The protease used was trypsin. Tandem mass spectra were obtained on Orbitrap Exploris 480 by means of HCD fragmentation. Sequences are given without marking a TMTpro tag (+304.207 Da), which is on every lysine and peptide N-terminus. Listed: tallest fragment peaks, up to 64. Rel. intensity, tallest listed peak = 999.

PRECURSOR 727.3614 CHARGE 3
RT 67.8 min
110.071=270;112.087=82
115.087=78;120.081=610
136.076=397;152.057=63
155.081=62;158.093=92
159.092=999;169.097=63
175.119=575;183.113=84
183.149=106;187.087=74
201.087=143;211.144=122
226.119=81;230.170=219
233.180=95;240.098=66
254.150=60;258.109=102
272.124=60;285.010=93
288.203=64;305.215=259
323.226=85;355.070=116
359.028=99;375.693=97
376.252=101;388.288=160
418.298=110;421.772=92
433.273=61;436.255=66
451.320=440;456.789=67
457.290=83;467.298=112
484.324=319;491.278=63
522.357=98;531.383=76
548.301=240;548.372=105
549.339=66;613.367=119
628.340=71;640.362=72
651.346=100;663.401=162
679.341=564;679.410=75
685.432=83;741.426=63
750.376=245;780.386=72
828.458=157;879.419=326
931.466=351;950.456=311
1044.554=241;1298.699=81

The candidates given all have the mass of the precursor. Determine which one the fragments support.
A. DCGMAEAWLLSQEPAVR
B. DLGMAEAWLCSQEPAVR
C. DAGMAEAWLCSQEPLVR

C, DAGMAEAWLCSQEPLVR.

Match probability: 98%
Peak labels:
* 175.119 = y1
* 484.324 = y4
* 613.367 = y5
* 741.426 = y6
* 828.458 = y7
* 931.466 = y8
* 1044.554 = y9
* 491.278 = b2
* 548.301 = b3
* 679.341 = b4
* 750.376 = b5
* 879.419 = b6
* 950.456 = b7
* 158.093 = y1-17
* 467.298 = y4-17
* 651.346 = a4
* 183.149 = int. PL-28
* 201.087 = int. AE
* 211.144 = int. PL
* 240.098 = int. QE-18
* 258.109 = int. QE
* 272.124 = int. AEA
* 112.087 = immonium R-17
* 159.092 = immonium W
* 305.215 = intact tag